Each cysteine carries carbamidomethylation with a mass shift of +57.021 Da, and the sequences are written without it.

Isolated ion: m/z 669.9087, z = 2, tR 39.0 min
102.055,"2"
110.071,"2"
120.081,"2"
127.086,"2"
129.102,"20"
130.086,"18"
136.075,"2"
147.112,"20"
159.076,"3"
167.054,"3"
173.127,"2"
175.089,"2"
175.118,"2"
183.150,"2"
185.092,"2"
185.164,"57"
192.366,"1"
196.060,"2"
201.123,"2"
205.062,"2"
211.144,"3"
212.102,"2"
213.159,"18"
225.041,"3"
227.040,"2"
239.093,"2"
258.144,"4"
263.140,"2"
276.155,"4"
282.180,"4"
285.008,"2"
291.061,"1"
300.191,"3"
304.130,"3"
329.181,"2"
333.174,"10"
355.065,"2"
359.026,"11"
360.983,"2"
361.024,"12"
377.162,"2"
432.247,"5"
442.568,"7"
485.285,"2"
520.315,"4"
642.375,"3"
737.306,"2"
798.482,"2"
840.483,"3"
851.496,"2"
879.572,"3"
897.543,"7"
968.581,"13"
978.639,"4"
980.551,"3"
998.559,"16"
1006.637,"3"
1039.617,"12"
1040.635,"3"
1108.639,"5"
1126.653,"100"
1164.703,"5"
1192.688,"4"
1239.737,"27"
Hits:
#1 VLSAAVRPIVGEK [confident, 99%]
Modified residues: none
Formula: C60H107N17O17
Theoretical neutral mass: 1337.8031 Da
Precursor error: -0.2 ppm
Measured neutral mass: 1337.803 Da
Order not shown by the fragments: P8-I9
Labelled peaks: 1126.653 y11, 185.164 a2, 1239.737 y12, 147.112 y1, 129.102 y1-18, 130.086 y1-17, 213.159 b2, 968.581 y9, 1039.617 y10, 333.174 y3, 897.543 y8, 432.247 y4, 1164.703 a12, 1108.639 y11-18, 1192.688 b12, 258.144 y2-18, 282.180 b3-18, 520.315 y10(2+), 978.639 a10, 276.155 y2, 1006.637 b10, 642.375 y6, 300.191 b3, 211.144 int(PI), 159.076 int(SA), 201.123 int(LS), 329.181 int(SAAV), 798.482 y7, 183.150 int(PI-28), 173.127 int(LS-28), 102.055 immonium E

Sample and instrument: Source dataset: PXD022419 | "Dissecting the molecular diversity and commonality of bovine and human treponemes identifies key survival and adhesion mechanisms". Protein cleavage by trypsin. The data come from Q Exactive.